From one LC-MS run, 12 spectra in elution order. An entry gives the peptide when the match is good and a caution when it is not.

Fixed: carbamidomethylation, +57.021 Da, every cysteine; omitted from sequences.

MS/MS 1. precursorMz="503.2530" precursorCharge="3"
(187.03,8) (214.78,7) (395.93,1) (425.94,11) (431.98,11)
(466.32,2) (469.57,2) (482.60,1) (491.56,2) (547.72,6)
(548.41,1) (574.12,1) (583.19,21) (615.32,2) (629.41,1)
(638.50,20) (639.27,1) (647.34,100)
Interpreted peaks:
187.03,a2
431.98,y11+++
547.72,y9++
583.19,y10++
647.34,y11++
Candidates, best first:
#1 TLQAYM(+15.99)M(+15.99)AHPGKK [90%]
Calculated monoisotopic mass: 1506.7323 Da
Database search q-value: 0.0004
From protein: 1,4-alpha-glucan branching enzyme GlgB (glgB, A0A2T5IN37)
Observed mass: 1506.737 Da
Stretches of unproven order: T1-L2, Y5-K13

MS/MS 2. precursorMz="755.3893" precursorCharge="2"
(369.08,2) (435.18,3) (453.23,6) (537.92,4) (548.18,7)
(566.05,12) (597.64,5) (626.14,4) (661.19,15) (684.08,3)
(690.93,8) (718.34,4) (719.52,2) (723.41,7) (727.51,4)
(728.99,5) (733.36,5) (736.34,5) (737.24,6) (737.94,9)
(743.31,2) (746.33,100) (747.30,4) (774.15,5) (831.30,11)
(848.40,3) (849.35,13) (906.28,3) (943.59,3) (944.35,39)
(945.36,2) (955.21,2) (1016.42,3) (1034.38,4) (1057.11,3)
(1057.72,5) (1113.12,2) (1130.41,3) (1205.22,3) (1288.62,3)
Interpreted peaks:
453.23,b4
548.18,b5-H2O
566.05,b5
661.19,y7
690.93,y14++
718.34,b7-H2O
719.52,b7-H2O iso1
736.34,b7
746.33,p-H2O++
774.15,y8
831.30,b8-H2O
849.35,b8
906.28,b9
944.35,y10
945.36,y10 iso1
1016.42,b10-H2O
1034.38,b10
1130.41,b11-H2O
1288.62,b13-H2O
Candidates, best first:
#1 EGEHIGLIGQNGTGK [99%]
Calculated monoisotopic mass: 1508.7583 Da
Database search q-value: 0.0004
From protein: ATP-binding cassette subfamily F protein uup (C8U37_1084, A0A2T5IKT8)
Observed mass: 1508.764 Da
Stretches of unproven order: G2-H4, G6-L7, N11-K15

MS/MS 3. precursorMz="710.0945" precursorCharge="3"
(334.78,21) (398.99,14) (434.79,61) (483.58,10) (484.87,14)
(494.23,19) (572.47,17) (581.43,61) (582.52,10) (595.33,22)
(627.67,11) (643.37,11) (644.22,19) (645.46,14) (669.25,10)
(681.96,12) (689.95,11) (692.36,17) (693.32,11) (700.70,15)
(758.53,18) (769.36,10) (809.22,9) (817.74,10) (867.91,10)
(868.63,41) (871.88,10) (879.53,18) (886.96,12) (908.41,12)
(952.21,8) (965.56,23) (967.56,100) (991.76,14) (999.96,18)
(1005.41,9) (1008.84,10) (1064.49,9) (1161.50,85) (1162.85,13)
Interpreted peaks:
434.79,b9++
494.23,y4
572.47,y11-H2O++
581.43,y11++
595.33,y5
669.25,b7
758.53,b16-H2O++
868.63,b9
908.41,y8
965.56,y9
967.56,b10
991.76,b20++
1064.49,y10 or b11
1161.50,y11
Candidates, best first:
#1 ARISAVAQAVPVGSILTPHLK [99%]
Calculated monoisotopic mass: 2127.2528 Da
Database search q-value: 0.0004
From protein: Bifunctional NAD(P)H-hydrate repair enzyme (nnrE, A0A2T5IPM2)
Observed mass: 2127.262 Da
Stretches of unproven order: A1-A7, Q8-A9, P11-V12, S14-L16, P18-L20

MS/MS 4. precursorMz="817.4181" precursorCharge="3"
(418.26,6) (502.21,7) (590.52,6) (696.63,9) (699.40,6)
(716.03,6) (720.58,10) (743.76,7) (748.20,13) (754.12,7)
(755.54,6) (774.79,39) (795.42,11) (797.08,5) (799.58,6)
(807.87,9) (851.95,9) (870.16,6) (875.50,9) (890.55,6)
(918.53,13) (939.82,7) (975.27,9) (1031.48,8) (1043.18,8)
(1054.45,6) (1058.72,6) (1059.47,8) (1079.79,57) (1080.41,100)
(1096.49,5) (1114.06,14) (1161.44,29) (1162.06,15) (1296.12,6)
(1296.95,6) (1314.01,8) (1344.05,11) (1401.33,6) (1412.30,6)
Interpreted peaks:
502.21,b4
696.63,y12++
720.58,y19+++
748.20,y6
754.12,y13++
774.79,y20+++
851.95,b15++
918.53,y16++
975.27,y17++
1059.47,b9
1080.41,y19++
1161.44,y20++
Candidates, best first:
#1 KYPIISIEDGLDENDWEGTKK [90%]
Calculated monoisotopic mass: 2449.2013 Da
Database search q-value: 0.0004
From protein: Enolase (eno, A0A2T5IN80)
Observed mass: 2449.232 Da
Stretches of unproven order: P3-I4, S6-E8, G10-D15, W16-K21

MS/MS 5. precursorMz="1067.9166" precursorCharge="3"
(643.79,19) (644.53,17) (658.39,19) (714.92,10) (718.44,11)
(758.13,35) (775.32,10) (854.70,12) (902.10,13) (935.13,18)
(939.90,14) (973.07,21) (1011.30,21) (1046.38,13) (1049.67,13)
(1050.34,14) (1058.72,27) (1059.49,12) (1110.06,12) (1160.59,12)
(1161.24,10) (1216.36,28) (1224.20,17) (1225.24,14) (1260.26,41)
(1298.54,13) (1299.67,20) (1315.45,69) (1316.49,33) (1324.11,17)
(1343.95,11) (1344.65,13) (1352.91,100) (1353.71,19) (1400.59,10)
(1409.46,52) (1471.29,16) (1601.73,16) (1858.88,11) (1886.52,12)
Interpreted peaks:
658.39,y11++
718.44,y6
935.13,b20-H2O++
939.90,y27+++
973.07,y28+++
1011.30,y29+++
1110.06,y21++
1160.59,y22++
1260.26,y24++
1299.67,b26++
1315.45,y11
1316.49,y11 iso1
1324.11,y25++
1343.95,y26-H2O++
1352.91,y26++
1409.46,y27++
1471.29,b29++
Candidates, best first:
#1 GLDVIGQAQTGTGKTAAFGLPMLQKINTENK [90%]
Calculated monoisotopic mass: 3200.6863 Da
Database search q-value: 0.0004
From protein: DEAD-box ATP-dependent RNA helicase CshA (cshA, A0A2T5IF61)
Observed mass: 3200.728 Da
Stretches of unproven order: G1-L2, A8-Q9, G11-L20, P21-K25, N27-E29, N30-K31

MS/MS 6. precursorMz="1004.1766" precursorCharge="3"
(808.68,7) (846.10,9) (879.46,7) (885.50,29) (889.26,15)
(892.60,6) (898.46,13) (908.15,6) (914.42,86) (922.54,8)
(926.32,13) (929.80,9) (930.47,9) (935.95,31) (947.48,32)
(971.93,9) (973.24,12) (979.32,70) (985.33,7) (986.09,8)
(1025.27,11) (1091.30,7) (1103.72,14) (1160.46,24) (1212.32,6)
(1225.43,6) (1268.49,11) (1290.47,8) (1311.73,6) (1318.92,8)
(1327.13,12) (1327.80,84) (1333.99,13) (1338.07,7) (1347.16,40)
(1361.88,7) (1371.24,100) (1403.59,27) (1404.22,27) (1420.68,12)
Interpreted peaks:
846.10,b23+++
885.50,b16-H2O++ or y24+++
898.46,b25+++
914.42,y25+++
926.32,y17++
929.80,b17++
930.47,b9
947.48,y26+++
979.32,b27+++
985.33,y27+++
1103.72,b20++
1160.46,b21++
1268.49,b23++
1311.73,b24++
1327.80,y24++
1347.16,b25++
1371.24,y25++
1403.59,b26++
1420.68,y26++
Candidates, best first:
#1 GLVSPDM(+15.99)LTNDIQMKKAM(+15.99)SIITDSAIEG [60%]
#2 GLVSPDM(+15.99)LTNDIQM(+15.99)KKAMSIITDSAIEG [25%]
From protein: Trigger factor (tig, A0A2T5ILQ5)
Observed mass: 3009.508 Da

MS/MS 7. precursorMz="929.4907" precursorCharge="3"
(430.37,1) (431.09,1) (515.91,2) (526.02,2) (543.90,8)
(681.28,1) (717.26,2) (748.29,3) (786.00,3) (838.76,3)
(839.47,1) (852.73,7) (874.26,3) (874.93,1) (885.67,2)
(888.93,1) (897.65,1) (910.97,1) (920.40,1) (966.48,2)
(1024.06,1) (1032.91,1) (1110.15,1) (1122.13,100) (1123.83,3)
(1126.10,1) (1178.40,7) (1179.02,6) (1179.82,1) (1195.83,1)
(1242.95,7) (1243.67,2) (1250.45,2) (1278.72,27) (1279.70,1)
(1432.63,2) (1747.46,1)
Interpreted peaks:
543.90,b5
838.76,y15++
874.26,y16++
966.48,y18++
1122.13,y21++
1178.40,y22++
1242.95,y23++
1278.72,y24++
Candidates, best first:
#1 MVAELPVDALAEDAPVYYKPTAVPAR [90%]
Calculated monoisotopic mass: 2785.4361 Da
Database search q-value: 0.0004
From protein: Phosphoribosylformylglycinamidine synthase subunit PurL (purL, A0A2T5IIH5)
Observed mass: 2785.450 Da
Stretches of unproven order: M1-V2, P6-D8, A9-L10, E12-R26

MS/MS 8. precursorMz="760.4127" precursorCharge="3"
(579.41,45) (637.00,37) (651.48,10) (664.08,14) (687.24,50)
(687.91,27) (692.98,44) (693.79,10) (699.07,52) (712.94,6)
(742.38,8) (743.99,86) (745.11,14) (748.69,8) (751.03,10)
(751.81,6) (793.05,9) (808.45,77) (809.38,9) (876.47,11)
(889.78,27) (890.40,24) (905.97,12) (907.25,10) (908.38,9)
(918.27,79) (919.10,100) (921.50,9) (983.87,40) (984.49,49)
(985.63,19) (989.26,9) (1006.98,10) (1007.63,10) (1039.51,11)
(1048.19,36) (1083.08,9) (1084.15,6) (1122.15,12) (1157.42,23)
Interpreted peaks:
579.41,y10++
637.00,y11++
664.08,b6
687.24,y12++
699.07,y18+++
743.99,y13++
793.05,b7
808.45,y14++
889.78,y15++
918.27,y16++
984.49,y17++
989.26,y8 or b9-H2O
1048.19,y18++
1122.15,b10
1157.42,y10
Candidates, best first:
#1 IAQMGYEITDPAEIKILFAR [99%]
Calculated monoisotopic mass: 2278.2031 Da
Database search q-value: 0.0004
From protein: 2-isopropylmalate synthase (leuA, A0A2T5IAV5)
Observed mass: 2278.216 Da
Stretches of unproven order: I1-A2, P11-R20

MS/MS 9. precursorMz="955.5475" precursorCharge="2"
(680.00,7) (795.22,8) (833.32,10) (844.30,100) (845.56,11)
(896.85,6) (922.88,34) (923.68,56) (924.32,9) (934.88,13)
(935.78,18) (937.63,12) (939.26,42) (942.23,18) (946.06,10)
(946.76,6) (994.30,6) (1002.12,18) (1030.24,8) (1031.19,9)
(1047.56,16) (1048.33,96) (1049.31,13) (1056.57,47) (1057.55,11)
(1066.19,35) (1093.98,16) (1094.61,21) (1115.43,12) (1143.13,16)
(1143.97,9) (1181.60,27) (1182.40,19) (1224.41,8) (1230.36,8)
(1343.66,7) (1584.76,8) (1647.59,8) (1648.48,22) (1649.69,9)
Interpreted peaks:
795.22,b7
844.30,y8
1115.43,y11
1230.36,y12
1343.66,y13
Candidates, best first:
#1 ILNLLIDGTIPGVETEGR [60%]
Observed mass: 1909.080 Da

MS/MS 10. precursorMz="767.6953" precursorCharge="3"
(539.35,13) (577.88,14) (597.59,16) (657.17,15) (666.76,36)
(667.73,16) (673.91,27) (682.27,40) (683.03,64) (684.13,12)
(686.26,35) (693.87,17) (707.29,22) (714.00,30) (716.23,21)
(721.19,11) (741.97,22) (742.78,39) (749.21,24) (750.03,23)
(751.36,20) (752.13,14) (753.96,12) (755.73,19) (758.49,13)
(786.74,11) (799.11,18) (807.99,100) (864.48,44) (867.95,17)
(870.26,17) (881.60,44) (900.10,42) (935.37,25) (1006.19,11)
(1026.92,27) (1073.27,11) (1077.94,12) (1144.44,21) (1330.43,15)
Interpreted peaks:
686.26,y5
707.29,b13-H2O++
716.23,b13++
742.78,b14-H2O++
799.11,y6
807.99,b15++
870.26,y7
881.60,b16++
1026.92,y18-H2O++
1073.27,b10
1077.94,b19++
1144.44,b11
1330.43,b12
Candidates, best first:
#1 MVEEGQQAEAAWTALFNDYK [90%]
Calculated monoisotopic mass: 2300.0419 Da
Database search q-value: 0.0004
From protein: Transketolase (C8U37_12017, A0A2T5ID67)
Observed mass: 2300.064 Da
Stretches of unproven order: M1-A10, N17-Y19

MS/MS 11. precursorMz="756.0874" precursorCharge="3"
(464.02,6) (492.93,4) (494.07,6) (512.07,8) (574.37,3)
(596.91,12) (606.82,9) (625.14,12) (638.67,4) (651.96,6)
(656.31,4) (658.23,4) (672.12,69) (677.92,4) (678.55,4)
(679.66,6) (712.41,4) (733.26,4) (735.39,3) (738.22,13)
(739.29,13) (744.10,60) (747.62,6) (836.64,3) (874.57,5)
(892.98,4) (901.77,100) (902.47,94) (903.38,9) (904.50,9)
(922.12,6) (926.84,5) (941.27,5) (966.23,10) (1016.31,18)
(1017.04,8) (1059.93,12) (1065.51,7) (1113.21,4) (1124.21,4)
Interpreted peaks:
739.29,b13++ or y13++
901.77,y16++
966.23,y17++
1059.93,y19++
1065.51,b9
Candidates, best first:
#1 FSTQPDIYLEVLAVKLSQSK [90%]
Calculated monoisotopic mass: 2265.2256 Da
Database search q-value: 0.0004
From protein: DNA-directed DNA polymerase (C8U37_11627, A0A2T5IFR8)
Observed mass: 2265.240 Da
Stretches of unproven order: S2-T3, P5-L9, E10-K20

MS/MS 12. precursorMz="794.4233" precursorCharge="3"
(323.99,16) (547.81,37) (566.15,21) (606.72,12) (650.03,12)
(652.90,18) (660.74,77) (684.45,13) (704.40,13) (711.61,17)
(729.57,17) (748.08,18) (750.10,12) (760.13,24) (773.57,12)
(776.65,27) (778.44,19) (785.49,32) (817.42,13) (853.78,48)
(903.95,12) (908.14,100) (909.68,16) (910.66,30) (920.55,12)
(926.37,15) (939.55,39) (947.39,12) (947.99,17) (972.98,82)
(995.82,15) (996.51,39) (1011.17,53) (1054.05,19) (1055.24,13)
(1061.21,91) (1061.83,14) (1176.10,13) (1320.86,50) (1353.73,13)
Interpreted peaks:
323.99,b3
547.81,y10++
566.15,b5
660.74,y12++
785.49,y7
903.95,b16-H2O++
908.14,y16++
939.55,b17-H2O++
972.98,y17++
995.82,b18-H2O++
1061.21,b9
1320.86,y12
Candidates, best first:
#1 (-17.03)-QVILESM(+15.99)NFPEPVIEVAIEPK [90%]
Calculated monoisotopic mass: 2380.2236 Da
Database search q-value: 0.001
From protein: Elongation factor G (fusA, A0A2T5IP98)
Observed mass: 2380.248 Da
Stretches of unproven order: Q1-I3, S6-F9, P10-E11, P12-I14, E15-K21

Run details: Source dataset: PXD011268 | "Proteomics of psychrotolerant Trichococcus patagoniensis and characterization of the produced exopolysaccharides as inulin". The sample derives from Trichococcus patagoniensis. Sample conditions: strain: DSM 18806T; material: cells; treatment: growth at 0 °C; extract: French press lysate, in-gel tryptic digest; fraction: gel slice b. Protein cleavage by trypsin. The instrument was LTQ Orbitrap, and the fragmentation method was CID. Fragment masses are of low resolution, good to about 0.5 m/z.